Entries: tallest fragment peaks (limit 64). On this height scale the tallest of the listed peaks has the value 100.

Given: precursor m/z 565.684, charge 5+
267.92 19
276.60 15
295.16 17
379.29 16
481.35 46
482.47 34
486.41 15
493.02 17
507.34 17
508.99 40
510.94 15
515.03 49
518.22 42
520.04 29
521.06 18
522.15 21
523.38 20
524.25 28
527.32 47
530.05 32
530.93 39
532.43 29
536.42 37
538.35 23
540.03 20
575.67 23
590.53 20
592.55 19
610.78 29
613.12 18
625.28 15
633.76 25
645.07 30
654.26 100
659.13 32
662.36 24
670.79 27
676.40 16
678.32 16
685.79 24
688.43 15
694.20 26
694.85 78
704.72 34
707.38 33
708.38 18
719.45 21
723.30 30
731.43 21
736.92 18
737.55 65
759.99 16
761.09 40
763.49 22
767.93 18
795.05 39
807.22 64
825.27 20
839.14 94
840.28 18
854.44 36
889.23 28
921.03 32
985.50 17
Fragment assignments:
295.16 y2
524.25 y4
854.44 y7
985.50 y8
719.45 y12^2
508.99 y13^3
761.09 y20^3
759.99 b13^2
839.14 b15^2
662.36 y5-H2O
527.32 b4-H2O
First choice: RIM[Oxidation]KAQALRDTSMSAYMSSRKTFE
Posterior probability: 65%
Close rivals: RIMKAQALRDTSM[Oxidation]SAYMSSRKTFE, 35%
The peaks do not settle the modification site.
Observed mass: 2823.384 Da

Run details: The sample was prepared from Schizosaccharomyces pombe OY26. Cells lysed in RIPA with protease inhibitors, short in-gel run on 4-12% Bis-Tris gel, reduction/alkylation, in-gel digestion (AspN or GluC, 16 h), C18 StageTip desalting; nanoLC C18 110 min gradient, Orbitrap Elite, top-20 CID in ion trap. Sample conditions: strain: oy26; material: whole cell lysate; extract: in-gel digest with GluC. Digest: Glu-C. Recorded with CID fragmentation (instrument: LTQ Orbitrap Elite). MS2 resolution: low (0.5 m/z tolerance).